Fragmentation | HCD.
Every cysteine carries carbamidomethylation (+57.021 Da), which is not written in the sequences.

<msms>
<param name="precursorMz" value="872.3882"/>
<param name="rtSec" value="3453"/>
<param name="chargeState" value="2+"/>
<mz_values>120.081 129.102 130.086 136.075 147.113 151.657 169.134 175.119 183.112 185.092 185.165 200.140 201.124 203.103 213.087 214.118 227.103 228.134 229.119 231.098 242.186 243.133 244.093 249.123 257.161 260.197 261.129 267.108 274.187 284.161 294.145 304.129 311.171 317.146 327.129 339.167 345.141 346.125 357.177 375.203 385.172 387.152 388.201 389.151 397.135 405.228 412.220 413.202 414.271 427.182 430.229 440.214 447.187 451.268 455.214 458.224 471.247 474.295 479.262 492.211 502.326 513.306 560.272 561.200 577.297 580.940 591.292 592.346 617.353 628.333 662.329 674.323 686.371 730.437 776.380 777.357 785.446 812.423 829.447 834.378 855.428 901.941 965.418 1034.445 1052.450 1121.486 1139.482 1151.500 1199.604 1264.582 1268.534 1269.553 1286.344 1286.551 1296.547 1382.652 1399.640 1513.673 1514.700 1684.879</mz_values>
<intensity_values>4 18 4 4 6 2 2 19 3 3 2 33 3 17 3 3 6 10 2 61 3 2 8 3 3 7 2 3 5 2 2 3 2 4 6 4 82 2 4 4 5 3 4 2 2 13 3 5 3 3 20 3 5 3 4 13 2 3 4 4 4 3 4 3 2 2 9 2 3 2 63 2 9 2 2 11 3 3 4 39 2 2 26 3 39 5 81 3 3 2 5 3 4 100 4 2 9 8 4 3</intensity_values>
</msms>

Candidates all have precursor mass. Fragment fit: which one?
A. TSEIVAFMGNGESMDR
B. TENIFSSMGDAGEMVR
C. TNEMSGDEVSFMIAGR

B
Totals of matched b and y ions: 1 for A, 16 for B and 4 for C.

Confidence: 99%
Identified fragments:
y1: 175.12
y2: 274.19
y3: 405.23
y5: 591.29
y6: 662.33
y7: 777.36
y8: 834.38
y9: 965.42
y10: 1052.45
y11: 1139.48
y12: 1286.55
y13: 1399.64
y14: 1513.67
b2: 231.10
b3: 345.14
b4: 458.22
y2-NH3: 257.16
y3-NH3: 388.20
y10-H2O: 1034.45
y12-H2O: 1268.53
b2-H2O: 213.09
b3-H2O: 327.13
b4-H2O: 440.21
a2: 203.10
a3: 317.15
a4: 430.23
internal NI-CO: 200.14
internal NI: 228.13
internal EN: 244.09
internal ENI-H2O: 339.17
internal ENI: 357.18
internal NIF: 375.20
internal AGEM: 389.15
imm. F: 120.08
Looks chimeric with: LKGDVDVSLPEVEGEMKVPDVDIK, 3+, precursor 871.12. Ions: y1 147.11, b2 242.19, y2 260.20, y4 474.30, b5 513.31, b6 628.33, y6 686.37, y7 785.45